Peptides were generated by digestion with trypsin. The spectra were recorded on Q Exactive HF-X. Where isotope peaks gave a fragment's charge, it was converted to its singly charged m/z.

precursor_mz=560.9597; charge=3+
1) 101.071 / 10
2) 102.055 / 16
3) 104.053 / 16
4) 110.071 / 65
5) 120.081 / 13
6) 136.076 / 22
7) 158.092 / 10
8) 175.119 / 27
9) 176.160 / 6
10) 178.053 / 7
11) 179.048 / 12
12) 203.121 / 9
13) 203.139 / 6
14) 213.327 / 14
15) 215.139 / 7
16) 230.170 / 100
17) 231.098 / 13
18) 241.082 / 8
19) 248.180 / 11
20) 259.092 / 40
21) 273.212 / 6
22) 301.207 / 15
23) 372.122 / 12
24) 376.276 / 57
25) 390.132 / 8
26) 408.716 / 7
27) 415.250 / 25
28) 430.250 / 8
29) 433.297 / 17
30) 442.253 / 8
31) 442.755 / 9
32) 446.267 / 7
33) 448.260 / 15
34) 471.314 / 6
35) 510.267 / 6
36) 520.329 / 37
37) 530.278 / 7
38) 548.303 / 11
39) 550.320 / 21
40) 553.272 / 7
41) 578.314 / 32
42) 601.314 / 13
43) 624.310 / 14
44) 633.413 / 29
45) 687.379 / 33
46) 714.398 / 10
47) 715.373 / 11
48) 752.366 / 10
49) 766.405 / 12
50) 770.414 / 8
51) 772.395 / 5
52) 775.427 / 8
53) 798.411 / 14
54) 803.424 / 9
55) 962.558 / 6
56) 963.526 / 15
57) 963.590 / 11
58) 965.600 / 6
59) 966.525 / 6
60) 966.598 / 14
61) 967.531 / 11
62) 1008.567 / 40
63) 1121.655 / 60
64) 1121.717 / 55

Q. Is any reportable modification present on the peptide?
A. The answer is yes: a TMT 6/10/11-plex tag on the N-terminus.

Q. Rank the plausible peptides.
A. [+229.1629]-GQYHTLQAGFSSR
Conf.: 0.99

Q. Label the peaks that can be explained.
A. 175.119 y1, 553.272 y5, 624.310 y6, 752.366 y7, 415.250 b2, 578.314 b3, 715.373 b4, 408.716 b5++, 158.092 y1-NH3, 798.411 b5-H2O, 550.320 a3, 687.379 a4, 101.071 immonium Q, 110.071 immonium H, 120.081 immonium F, 136.076 immonium Y, 230.170 cleaved tag